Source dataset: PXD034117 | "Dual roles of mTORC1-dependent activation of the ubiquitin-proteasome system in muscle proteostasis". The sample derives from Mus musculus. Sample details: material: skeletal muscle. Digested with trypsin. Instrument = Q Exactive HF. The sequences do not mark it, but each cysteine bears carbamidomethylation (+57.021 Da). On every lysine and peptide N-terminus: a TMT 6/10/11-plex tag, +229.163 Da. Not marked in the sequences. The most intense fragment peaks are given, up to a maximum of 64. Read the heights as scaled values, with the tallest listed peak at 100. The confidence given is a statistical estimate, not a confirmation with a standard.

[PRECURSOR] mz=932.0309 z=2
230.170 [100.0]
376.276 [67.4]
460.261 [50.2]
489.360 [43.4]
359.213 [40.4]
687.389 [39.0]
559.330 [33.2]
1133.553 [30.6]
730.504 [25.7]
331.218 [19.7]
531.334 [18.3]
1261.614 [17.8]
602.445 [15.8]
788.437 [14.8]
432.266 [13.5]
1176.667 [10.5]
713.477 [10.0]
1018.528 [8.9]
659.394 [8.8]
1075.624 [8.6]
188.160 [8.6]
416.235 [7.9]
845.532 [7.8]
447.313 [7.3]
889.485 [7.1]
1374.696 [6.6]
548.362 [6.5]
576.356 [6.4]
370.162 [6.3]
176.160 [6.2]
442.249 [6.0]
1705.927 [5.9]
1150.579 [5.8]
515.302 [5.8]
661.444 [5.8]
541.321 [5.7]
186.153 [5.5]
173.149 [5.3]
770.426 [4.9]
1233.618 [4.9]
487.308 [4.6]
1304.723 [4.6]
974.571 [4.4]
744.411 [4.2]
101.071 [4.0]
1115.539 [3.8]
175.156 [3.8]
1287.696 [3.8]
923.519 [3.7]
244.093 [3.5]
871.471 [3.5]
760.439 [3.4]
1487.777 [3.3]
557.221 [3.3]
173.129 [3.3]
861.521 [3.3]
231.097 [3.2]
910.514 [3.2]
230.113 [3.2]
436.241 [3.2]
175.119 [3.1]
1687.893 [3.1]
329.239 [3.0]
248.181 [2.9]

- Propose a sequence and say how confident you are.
  ETVQTTEDQILK
Match confidence: 0.99

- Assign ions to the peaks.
  tag ion 230.170
y1 376.276
b2 460.261
y2 489.360
b1 359.213
b4 687.389
b3 559.330
b8 1133.553
y4 730.504
a1 331.218
a3 531.334
b9 1261.614
y3 602.445
b5 788.437
a2 432.266
y8 1176.667
y4-NH3 713.477
b7 1018.528
a4 659.394
y7 1075.624
y5 845.532
b6 889.485
b10 1374.696
b2-H2O 442.249
b3-H2O 541.321
b5-H2O 770.426
a9 1233.618
y9 1304.723
y6 974.571
y11-NH3 2+ 744.411
immonium Q 101.071
b8-H2O 1115.539
y9-NH3 1287.696
precursor-NH3 2+ 923.519
int. DQ 244.093
b6-H2O 871.471
a5 760.439
b11 1487.777
int. TE 231.097
int. QT 230.113

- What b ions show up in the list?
  b1, b2, b3, b4, b5, b6, b7, b8, b9, b10 and b11.

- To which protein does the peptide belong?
  Vinculin (Vcl, Q64727), residues 60 to 71 (not unique: other genes encoding it, 1).

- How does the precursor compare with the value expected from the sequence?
  The m/z calculates to 932.0274, so the error is +3.8 ppm.

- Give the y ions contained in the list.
  y1, y2, y3, y4, y5, y6, y7, y8 and y9.